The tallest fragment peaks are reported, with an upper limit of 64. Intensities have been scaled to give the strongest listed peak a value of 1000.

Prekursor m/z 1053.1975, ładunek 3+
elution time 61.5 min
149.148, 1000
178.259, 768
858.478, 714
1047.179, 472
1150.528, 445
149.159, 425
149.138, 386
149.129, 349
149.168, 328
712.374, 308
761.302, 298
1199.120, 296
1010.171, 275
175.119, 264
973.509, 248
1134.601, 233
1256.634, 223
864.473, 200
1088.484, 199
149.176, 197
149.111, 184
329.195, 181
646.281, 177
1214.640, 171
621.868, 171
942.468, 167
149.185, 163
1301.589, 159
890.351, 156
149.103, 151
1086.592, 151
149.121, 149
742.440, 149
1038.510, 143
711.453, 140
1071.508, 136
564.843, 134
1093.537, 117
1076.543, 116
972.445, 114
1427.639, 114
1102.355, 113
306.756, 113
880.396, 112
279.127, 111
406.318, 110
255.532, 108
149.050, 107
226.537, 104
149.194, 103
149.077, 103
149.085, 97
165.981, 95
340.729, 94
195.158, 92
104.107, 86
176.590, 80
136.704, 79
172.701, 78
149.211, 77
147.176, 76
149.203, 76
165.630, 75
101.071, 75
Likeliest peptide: (tmtpro)-ARPVWITNLQEDETEETEGPQTPGR
Confidence: very likely, 90%
Mods: a TMTpro tag on the N-terminus
Theoretical neutral mass: 3156.5648 Da
Error: +1.9 ppm
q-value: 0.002
Source protein: WD repeat-containing protein 53 (Wdr53, Q9DB94)
Taxon: Mus musculus
Fragment ions:
712.374	y(7)+
175.119	y(1)+
864.473	b(12)++
329.195	y(3)+
621.868	b(8)++
942.468	y(9)+
1301.589	y(12)+
742.440	b(10)++
711.453	b(4)-NH3+
1071.508	y(10)+
564.843	b(7)++
101.071	imm(Q)

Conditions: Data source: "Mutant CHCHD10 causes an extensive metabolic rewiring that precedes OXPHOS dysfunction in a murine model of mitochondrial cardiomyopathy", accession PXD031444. In terms of species, the sample is from Mus musculus. Recorded for this sample: material: heart. Protease: trypsin. Mass spectrometer Orbitrap Fusion Lumos, fragmentation HCD.